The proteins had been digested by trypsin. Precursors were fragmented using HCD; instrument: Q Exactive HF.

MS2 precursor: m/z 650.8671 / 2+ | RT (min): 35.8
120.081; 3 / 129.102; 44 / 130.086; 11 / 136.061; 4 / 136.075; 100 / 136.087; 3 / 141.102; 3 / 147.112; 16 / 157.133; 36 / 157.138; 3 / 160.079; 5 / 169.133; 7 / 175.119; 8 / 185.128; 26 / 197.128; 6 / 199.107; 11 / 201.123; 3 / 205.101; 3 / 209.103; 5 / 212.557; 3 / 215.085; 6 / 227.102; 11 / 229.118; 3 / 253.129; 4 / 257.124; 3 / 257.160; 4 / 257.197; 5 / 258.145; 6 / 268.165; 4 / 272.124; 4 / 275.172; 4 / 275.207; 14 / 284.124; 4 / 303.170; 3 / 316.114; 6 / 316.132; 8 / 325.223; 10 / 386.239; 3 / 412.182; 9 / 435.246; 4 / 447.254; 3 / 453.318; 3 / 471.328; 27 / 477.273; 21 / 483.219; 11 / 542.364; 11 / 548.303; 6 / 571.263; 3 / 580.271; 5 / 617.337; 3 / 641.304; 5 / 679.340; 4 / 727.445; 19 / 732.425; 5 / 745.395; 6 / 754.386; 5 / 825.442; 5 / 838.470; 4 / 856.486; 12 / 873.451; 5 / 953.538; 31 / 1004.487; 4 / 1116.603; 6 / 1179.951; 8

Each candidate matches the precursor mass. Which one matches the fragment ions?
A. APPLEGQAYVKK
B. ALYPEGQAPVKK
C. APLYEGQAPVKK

Candidate B. How many b and y ions does each candidate match? 2 for A, 10 for B and 6 for C.

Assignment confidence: 99%
Assignments:
  129.102 y1-18
  130.086 y1-17
  136.075 imm Y
  147.112 y1
  157.133 a2
  169.133 int PV-28
  185.128 b2
  197.128 int PV
  199.107 int PE-28
  227.102 int PE
  257.124 int GQA
  257.197 y2-18
  268.165 int APV
  275.207 y2
  284.124 int PEG
  325.223 int PVK
  412.182 int PEGQ
  453.318 y4-18
  471.328 y4
  477.273 y9^2+
  483.219 int PEGQA
  542.364 y5
  580.271 int PEGQAP
  727.445 y7
  838.470 y8-18
  856.486 y8
  953.538 y9
  1116.603 y10